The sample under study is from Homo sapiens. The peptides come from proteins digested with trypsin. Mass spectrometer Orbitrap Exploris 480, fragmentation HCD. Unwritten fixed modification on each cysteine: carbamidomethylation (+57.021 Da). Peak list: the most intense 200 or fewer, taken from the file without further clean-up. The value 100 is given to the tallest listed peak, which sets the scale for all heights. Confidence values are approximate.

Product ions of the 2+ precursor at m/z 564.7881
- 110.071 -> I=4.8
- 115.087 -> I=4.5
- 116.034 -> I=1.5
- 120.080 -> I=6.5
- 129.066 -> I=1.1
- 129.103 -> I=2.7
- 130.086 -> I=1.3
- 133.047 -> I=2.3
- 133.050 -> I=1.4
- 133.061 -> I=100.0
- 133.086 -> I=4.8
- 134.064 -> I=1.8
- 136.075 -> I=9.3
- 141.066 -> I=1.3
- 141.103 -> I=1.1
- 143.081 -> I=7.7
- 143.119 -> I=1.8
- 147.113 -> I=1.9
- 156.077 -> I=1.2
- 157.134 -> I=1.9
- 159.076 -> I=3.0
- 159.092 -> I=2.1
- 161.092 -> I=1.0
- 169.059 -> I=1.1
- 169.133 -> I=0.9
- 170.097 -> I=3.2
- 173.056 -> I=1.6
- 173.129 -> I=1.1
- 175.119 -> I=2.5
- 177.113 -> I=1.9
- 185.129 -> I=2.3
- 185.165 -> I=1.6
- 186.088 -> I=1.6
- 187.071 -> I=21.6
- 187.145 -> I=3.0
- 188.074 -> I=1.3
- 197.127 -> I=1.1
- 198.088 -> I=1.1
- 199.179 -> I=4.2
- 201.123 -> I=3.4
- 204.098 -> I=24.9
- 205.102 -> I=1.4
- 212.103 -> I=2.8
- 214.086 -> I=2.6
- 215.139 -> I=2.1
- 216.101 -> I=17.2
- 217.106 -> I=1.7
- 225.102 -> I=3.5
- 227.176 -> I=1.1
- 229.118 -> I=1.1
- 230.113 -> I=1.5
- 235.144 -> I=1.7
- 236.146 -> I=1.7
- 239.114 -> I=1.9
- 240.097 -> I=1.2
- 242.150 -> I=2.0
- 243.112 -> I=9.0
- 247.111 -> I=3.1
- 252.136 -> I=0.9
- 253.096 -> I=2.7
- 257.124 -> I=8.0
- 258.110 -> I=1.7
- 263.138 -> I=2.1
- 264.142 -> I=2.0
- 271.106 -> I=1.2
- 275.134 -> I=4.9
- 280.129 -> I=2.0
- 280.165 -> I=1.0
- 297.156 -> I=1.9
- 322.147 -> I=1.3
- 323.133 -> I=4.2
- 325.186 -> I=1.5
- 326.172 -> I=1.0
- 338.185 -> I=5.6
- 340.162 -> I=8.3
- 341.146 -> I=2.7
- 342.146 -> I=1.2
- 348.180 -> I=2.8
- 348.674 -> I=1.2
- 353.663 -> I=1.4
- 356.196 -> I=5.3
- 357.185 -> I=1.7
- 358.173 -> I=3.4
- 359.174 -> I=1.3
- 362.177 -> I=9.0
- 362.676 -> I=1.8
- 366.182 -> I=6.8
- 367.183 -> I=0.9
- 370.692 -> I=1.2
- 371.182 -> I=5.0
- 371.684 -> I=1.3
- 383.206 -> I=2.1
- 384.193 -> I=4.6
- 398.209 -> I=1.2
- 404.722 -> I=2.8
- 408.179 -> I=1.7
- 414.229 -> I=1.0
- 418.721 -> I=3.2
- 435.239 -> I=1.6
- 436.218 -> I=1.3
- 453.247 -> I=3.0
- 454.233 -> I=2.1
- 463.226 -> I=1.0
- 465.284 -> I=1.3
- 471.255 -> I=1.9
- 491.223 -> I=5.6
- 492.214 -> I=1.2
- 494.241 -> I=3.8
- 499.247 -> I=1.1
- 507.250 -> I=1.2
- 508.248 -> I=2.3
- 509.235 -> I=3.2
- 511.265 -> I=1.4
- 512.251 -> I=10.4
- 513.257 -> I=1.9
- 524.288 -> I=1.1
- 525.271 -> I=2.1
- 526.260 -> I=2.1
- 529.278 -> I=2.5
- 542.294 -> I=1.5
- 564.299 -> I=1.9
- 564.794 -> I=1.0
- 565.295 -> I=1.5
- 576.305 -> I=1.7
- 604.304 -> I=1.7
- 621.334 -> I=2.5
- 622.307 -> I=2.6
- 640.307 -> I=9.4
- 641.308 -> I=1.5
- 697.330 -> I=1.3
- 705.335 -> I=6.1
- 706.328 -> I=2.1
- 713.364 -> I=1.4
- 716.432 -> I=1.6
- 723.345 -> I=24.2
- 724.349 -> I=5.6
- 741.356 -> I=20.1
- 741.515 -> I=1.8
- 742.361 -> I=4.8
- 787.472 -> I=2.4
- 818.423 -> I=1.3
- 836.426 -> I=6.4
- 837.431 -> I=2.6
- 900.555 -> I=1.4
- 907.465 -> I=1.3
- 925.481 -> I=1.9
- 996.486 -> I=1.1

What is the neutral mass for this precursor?
It is 1127.562 Da, since (m/z − 1.00728) × 2 gives that value.

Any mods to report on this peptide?
No modification to report.

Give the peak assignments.
mz,ion
133.061,y1 +N
204.098,y2 +A
275.134,y3 +A
383.206,b3 +PWV
511.265,b4 +Q
640.307,b5 +E
741.356,b6 +T
925.481,b8 +LA
116.034,y1-NH3
186.088,y2-H2O
187.071,y2-NH3
257.124,y3-H2O
258.110,y3-NH3
471.255,y5-H2O
494.241,b4-NH3
723.345,b6-H2O
836.426,b7-H2O
907.465,b8-H2O
713.364,a6
115.087,int. AA-CO
143.081,int. AA
157.134,int. LA-CO
185.129,int. LA
187.145,int. TL-CO
197.127,int. TL-H2O
215.139,int. TL
159.092,W immonium
134.064,y1 M+1
188.074,y2-NH3 M+1
205.102,y2 M+1
641.308,b5 M+1
724.349,b6-H2O M+1
742.361,b6 M+1
837.431,b7-H2O M+1

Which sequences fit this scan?
PWVQETLAAN 0.99